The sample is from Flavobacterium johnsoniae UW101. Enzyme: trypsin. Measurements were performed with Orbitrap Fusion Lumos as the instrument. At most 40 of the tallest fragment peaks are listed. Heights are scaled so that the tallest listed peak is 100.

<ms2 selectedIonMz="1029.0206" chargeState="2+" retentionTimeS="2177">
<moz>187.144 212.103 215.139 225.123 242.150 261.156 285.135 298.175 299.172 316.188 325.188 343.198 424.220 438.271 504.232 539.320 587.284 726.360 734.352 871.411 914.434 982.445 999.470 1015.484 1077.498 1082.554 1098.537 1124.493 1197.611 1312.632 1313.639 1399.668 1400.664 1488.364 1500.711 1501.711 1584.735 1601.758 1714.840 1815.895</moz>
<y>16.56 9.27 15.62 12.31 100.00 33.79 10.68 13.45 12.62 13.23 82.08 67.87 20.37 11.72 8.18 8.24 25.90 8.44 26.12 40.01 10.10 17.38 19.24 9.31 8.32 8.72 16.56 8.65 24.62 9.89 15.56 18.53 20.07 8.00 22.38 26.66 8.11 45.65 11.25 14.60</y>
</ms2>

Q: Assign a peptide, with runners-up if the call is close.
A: LQTITTSDVVQHFYYNK
Confidence: 0.99
Lower-ranked matches: none

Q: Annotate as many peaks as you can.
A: TI-CO internal (187.144) | TI internal (215.139) | b_2-NH3 (225.123) | b_2 (242.150) | y_2 (261.156) | HF internal (285.135) | TIT-H2O internal (298.175) | TIT internal (316.188) | b_3-H2O (325.188) | b_3 (343.198) | y_3 (424.220) | b_4-H2O (438.271) | b_5-H2O (539.320) | y_4 (587.284) | y_5 (734.352) | y_6 (871.411) | y_7-NH3 (982.445) | y_7 (999.470) | y_8 (1098.537) | y_9 (1197.611) | y_10 (1312.632) | y_10 isotope (1313.639) | y_11 (1399.668) | y_11 isotope (1400.664) | y_12 (1500.711) | y_12 isotope (1501.711) | y_13-NH3 (1584.735) | y_13 (1601.758) | y_14 (1714.840) | y_15 (1815.895)

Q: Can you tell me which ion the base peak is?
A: The identity of the m/z 242.150 peak is b_2: the first 2 residues (LQ), charge 1+.

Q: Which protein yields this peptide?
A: YD repeat-containing protein (Fjoh_1170, A5FKR2), residues 55 to 71.

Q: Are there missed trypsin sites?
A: No site was missed.

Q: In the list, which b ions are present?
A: b2 and b3.